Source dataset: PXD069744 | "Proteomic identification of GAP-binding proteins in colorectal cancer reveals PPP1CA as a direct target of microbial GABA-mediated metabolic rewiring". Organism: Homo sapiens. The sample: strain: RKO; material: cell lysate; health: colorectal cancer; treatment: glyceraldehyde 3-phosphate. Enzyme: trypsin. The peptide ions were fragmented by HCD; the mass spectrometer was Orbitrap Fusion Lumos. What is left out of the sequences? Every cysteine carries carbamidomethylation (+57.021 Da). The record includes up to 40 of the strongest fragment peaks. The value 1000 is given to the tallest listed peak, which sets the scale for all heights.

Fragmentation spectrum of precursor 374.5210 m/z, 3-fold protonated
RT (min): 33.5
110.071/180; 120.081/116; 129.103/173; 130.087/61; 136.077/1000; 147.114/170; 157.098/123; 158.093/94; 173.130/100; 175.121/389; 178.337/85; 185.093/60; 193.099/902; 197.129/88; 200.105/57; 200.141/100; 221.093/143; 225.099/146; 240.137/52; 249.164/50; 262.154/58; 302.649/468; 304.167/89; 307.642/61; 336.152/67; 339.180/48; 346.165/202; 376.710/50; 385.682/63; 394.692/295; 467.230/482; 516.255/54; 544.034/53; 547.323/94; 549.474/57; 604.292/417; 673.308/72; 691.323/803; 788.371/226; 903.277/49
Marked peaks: 175.121 y(1) +R; 304.167 y(2) +E; 467.230 y(3) +Y; 604.292 y(4) +H; 302.649 y(4)(2+); 691.323 y(5) +S; 346.165 y(5)(2+); 788.371 y(6) +P; 394.692 y(6)(2+); 221.093 b(2) +GY; 158.093 y(1)-NH3; 673.308 y(5)-H2O; 193.099 a(2); 157.098 int PS-CO; 185.093 int PS; 225.099 int SH; 110.071 H immonium; 136.077 Y immonium
Possible identities:
* GYLPSHYER	99%
Modifications: none
Error: +9.8 ppm
Share of listed intensity explained: 78%
Bonds covered: 7 of 8
Protein match: Pre-mRNA-processing-splicing factor 8 (PRPF8, Q6P2Q9)
Residues: 2250-2258
Measured neutral mass: 1120.541 Da
Residues whose order the peaks leave open: G1-Y2